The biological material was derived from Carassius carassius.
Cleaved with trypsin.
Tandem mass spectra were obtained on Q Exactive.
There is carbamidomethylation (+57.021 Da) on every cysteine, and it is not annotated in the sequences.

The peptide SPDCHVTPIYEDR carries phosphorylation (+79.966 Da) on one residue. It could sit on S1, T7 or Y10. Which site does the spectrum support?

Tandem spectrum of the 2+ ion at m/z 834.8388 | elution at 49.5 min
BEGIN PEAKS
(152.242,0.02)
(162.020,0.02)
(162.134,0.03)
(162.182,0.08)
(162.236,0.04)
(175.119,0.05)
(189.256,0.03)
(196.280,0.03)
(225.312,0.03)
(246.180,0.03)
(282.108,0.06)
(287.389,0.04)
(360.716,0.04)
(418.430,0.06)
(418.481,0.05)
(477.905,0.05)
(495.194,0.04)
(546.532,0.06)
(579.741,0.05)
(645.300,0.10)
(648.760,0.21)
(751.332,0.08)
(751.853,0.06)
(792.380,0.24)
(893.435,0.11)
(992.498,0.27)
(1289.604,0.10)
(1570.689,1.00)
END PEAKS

It is on S1, making the peptide S(+79.97)PDCHVTPIYEDR. Supporting ion data: y7 at 893.435, y8 at 992.498 and y10 at 1289.604. Fit: S1, not T7. For y6 at 792.380, y7 at 893.435 and y8 at 992.498, S1 gives a match and placement on Y10 gives none.

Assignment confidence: 99%
Peak labels: 175.12 (y1 +R); 792.38 (y6); 893.44 (y7 +T); 992.50 (y8 +V); 1289.60 (y10 +CH); 645.30 (y10^2); 751.33 (y12^2 +PD); 282.11 (b3-98)